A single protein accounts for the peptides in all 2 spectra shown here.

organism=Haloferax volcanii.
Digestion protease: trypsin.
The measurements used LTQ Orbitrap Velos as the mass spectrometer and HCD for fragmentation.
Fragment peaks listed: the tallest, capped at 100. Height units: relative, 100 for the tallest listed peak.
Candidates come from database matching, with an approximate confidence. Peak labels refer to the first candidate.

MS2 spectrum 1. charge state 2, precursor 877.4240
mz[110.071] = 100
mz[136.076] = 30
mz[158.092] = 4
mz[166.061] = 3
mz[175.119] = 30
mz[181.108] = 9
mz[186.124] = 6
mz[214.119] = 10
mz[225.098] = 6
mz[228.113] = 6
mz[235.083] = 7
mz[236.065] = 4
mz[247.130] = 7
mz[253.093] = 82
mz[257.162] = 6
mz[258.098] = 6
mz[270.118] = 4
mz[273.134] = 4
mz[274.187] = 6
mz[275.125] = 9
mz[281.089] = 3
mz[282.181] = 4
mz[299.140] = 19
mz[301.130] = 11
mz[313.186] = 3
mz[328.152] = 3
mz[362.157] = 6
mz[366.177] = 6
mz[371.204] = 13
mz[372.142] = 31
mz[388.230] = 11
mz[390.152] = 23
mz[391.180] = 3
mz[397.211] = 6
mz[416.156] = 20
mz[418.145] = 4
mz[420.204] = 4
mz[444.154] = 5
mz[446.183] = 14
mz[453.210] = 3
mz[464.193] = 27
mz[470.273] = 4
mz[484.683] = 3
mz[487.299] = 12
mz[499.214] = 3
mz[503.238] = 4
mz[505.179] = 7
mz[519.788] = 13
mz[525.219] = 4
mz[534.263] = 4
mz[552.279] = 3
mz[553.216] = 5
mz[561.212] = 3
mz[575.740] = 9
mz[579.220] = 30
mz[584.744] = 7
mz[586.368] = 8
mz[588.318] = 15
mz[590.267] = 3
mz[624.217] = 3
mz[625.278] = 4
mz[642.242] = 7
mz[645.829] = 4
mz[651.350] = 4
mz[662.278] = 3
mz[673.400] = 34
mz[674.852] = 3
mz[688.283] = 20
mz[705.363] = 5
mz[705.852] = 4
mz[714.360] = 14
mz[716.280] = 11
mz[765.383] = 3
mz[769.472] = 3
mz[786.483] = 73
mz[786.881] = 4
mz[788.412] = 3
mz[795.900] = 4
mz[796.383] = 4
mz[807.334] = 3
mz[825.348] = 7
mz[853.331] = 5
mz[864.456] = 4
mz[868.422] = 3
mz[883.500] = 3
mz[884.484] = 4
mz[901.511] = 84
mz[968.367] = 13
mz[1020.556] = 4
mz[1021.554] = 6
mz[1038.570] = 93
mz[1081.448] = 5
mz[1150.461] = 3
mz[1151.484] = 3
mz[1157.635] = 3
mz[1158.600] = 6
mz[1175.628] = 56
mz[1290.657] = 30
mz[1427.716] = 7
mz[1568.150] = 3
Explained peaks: 175.119 is y1 | 274.187 is y2 | 388.230 is y3 | 487.299 is y4 | 586.368 is y5 | 673.400 is y6 | 786.483 is y7 | 901.511 is y8 | 1038.570 is y9 | 519.788 is y9 2+ | 1175.628 is y10 | 588.318 is y10 2+ | 1290.657 is y11 | 645.829 is y11 2+ | 1427.716 is y12 | 714.360 is y12 2+ | 795.900 is y13 2+ | 464.193 is b3 | 579.220 is b4 | 716.280 is b5 | 853.331 is b6 | 968.367 is b7 | 484.683 is b7 2+ | 1081.448 is b8 | 584.744 is b9 2+ | 158.092 is y1-NH3 | 257.162 is y2-NH3 | 371.204 is y3-NH3 | 470.273 is y4-NH3 | 883.500 is y8-H2O | 884.484 is y8-NH3 | 1020.556 is y9-H2O | 1158.600 is y10-NH3 | 705.852 is y12-NH3 2+ | 786.881 is y13-H2O 2+ | 446.183 is b3-H2O | 561.212 is b4-H2O | 1150.461 is b9-H2O | 575.740 is b9-H2O 2+ | 625.278 is b10-H2O 2+ | 299.140 is a2 | 688.283 is a5 | 825.348 is a6 | 868.422 is precursor-H2O 2+ | 186.124 is internal VN-CO | 214.119 is internal VN | 225.098 is internal HD-CO | 247.130 is internal HH-CO | 253.093 is internal HD | 273.134 is internal YH-CO | 275.125 is internal HH | 301.130 is internal YH | 313.186 is internal VVN | 366.177 is internal HDI | 390.152 is internal HDH | 416.156 is internal YHD | 453.210 is internal HDIS | 503.238 is internal HHDI | 505.179 is internal DHHD | 553.216 is internal YHDH | 110.071 is imm(H) | 136.076 is imm(Y)
Top candidate: YYHDHHDISVVNVR, probability 99%

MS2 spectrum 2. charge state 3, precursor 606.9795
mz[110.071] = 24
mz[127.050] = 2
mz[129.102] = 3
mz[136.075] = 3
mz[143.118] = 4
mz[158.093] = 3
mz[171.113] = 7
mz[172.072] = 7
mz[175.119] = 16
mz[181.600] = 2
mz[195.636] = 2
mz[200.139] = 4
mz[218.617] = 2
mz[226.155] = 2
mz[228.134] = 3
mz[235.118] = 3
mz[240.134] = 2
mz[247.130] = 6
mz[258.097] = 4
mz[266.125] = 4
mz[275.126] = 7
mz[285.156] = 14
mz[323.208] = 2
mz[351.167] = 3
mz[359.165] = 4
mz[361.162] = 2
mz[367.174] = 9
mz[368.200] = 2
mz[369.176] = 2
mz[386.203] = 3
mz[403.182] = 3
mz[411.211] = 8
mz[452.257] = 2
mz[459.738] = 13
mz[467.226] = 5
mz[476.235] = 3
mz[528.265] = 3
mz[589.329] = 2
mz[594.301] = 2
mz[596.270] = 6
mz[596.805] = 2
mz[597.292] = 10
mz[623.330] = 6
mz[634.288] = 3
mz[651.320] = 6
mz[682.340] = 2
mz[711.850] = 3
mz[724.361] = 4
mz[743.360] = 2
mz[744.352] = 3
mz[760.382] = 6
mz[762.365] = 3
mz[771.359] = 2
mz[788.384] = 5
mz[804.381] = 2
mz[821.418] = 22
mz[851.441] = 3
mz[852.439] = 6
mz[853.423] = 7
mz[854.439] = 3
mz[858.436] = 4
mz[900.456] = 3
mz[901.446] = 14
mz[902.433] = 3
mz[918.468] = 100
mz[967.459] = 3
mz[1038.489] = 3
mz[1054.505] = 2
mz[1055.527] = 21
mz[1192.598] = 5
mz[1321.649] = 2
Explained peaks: 175.119 is y1 | 467.226 is y3 | 596.270 is y4 | 724.361 is y5 | 821.418 is y6 | 411.211 is y6 2+ | 918.468 is y7 | 459.738 is y7 2+ | 1055.527 is y8 | 528.265 is y8 2+ | 1192.598 is y9 | 853.423 is y14 2+ | 171.113 is b2 | 285.156 is b3 | 158.093 is y1-NH3 | 804.381 is y6-NH3 | 900.456 is y7-H2O | 143.118 is a2 | 172.072 is internal GN | 200.139 is internal NL-CO | 226.155 is internal PK | 228.134 is internal NL | 235.118 is internal HP | 247.130 is internal HH-CO | 266.125 is internal QH | 275.126 is internal HH | 323.208 is internal PPK | 367.174 is internal TQH | 386.203 is internal GNLT | 403.182 is internal QHH | 744.352 is internal PPKEYE | 110.071 is imm(H) | 136.075 is imm(Y)
Top candidate: IGNLTQHHPPKEYER, probability 98%

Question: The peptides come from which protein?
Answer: NAD-dependent glucose-6-phosphate dehydrogenase (azf, D4GS48).

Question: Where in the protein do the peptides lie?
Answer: YYHDHHDISVVNVR (165-178), IGNLTQHHPPKEYER (179-193).

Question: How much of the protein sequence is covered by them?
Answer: Coverage: 29 of 262 residues, 11%.